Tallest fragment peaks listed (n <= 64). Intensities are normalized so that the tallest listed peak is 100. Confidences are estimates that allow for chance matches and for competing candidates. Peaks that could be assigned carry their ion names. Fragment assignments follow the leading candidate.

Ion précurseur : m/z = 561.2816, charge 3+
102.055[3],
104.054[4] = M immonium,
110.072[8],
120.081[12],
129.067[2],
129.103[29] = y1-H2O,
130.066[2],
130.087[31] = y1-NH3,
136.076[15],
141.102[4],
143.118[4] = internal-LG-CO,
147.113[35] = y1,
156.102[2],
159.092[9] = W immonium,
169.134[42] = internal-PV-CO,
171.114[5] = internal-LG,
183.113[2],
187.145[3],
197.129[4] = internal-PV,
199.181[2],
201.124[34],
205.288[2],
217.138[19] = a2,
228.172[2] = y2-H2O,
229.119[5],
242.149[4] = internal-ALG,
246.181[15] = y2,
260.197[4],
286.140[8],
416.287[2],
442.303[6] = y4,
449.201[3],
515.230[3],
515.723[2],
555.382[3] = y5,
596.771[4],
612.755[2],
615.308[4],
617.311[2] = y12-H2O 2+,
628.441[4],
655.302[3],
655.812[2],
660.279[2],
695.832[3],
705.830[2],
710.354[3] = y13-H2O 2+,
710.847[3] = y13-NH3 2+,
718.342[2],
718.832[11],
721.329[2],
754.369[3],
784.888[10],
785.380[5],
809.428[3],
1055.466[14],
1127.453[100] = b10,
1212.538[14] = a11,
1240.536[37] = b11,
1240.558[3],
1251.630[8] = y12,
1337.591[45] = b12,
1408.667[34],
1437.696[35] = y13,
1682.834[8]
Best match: LMWALGQSSDLPVVK with a calcium ion in place of two protons (+37.947 Da); the site is not settled (90%)
Source protein: L-asparaginase 1 (ansA, P26900); Protein's organism: Bacillus subtilis

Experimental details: This sample is of Bacillus subtilis subsp. subtilis str. 168 origin. Proteolytic enzyme: trypsin. The instrument was Q Exactive.